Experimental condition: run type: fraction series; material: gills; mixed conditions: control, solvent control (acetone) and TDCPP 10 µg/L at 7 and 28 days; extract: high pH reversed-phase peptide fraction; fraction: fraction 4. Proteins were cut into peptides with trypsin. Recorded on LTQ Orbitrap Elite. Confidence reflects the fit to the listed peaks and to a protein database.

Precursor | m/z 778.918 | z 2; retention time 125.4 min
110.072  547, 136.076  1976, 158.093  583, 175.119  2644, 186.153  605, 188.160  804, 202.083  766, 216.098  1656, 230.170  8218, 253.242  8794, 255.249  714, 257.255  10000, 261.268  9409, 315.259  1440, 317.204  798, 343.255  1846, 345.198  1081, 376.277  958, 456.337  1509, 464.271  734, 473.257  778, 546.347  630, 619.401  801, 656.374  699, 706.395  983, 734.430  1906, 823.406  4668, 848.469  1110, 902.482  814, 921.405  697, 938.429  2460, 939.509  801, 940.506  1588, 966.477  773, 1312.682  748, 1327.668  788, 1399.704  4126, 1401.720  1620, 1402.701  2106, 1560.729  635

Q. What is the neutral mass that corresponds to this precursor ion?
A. 1555.821 Da, i.e. (m/z − 1.00728) × 2.

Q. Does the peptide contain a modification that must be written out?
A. Yes. On the peptide: a TMT 6/10/11-plex tag on the N-terminus and deamidation on N4.

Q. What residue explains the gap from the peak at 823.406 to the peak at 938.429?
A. Gap 115.023: asparagine (N) with deamidation, residue mass 115.027.

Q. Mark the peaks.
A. 136.076 [imm(Y)]; 158.093 [y1-NH3]; 175.119 [y1]; 230.170 [cleaved tag]; 315.259 [a1]; 343.255 [b1]; 456.337 [b2]; 619.401 [b3]; 734.430 [b4]; 823.406 [y7]; 848.469 [b5]; 921.405 [y8-NH3]; 938.429 [y8]

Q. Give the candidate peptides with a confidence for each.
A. [+229.1629]-LLYN[+0.9840]NVSNYAR
Certainty: 0.99

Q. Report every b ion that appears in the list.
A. b1, b2, b3, b4 and b5.

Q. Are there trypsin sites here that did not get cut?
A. Zero missed sites.

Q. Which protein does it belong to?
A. Clathrin heavy chain (MGAL_10B026917, A0A8B6GYC9), residues 1222 to 1232.